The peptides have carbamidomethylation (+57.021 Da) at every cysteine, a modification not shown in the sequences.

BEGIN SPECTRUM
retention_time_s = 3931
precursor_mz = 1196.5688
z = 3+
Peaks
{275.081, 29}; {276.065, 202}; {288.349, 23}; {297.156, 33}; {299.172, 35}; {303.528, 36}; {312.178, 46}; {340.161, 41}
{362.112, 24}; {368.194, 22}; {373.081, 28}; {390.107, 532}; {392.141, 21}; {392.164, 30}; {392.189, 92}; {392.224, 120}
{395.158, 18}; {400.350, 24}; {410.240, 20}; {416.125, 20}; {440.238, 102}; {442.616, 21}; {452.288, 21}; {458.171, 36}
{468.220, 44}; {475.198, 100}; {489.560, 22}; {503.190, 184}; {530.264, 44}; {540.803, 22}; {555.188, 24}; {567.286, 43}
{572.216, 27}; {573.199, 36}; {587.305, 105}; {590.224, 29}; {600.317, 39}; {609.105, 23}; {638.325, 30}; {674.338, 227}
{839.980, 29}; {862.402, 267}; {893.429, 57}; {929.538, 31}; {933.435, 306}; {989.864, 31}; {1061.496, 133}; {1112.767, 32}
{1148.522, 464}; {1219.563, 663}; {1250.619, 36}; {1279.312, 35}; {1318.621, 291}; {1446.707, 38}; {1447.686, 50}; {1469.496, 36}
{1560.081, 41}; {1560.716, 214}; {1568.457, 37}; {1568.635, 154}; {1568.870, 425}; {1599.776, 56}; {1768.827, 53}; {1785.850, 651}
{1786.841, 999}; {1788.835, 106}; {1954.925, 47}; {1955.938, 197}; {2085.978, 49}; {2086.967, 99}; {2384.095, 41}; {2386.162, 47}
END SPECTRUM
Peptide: CDNLSADGASVIGLQMGLPQNQVASQAGMSFGAHR (99%)
Mods: only the fixed ones
Precursor error: +3.6 ppm
Explained intensity: 76%
Backbone bonds with an ion: 19 of 34
Protein's organism: Schistosoma mansoni
Measured neutral mass: 3586.685 Da
Order not shown by the fragments: C1-D2, A6-Q15, G17-L18, P19-Q20, G28-M29, G32-A33, H34-R35
Peak annotations: 276.065 [b2] | 299.172 [int. GLQ] | 312.178 [y2] | 340.161 [int. PQN] | 362.112 [a3] | 373.081 [b3-NH3] | 390.107 [b3] | 440.238 [y4] | 468.220 [int. PQNQ] | 475.198 [a4] | 503.190 [b4] | 567.286 [int. PQNQV] | 572.216 [b5-H2O] | 573.199 [b5-NH3] | 587.305 [y5] | 590.224 [b5] | 638.325 [int. PQNQVA] | 674.338 [y6] | 862.402 [y8] | 893.429 [y17^2] | 933.435 [y9] | 1061.496 [y10] | 1148.522 [y11] | 1219.563 [y12] | 1318.621 [y13] | 1446.707 [y14] | 1560.716 [y15] | 1599.776 [y32^2] | 1768.827 [y17-NH3] | 1785.850 [y17] | 1786.841 [y17 13C] | 1955.938 [y19] | 2086.967 [y20]

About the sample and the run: The sample analysed here came from Schistosoma mansoni. The sample: material: esophageal fragment; time: adult, 45 days after mouse infection. For digestion, trypsin was used.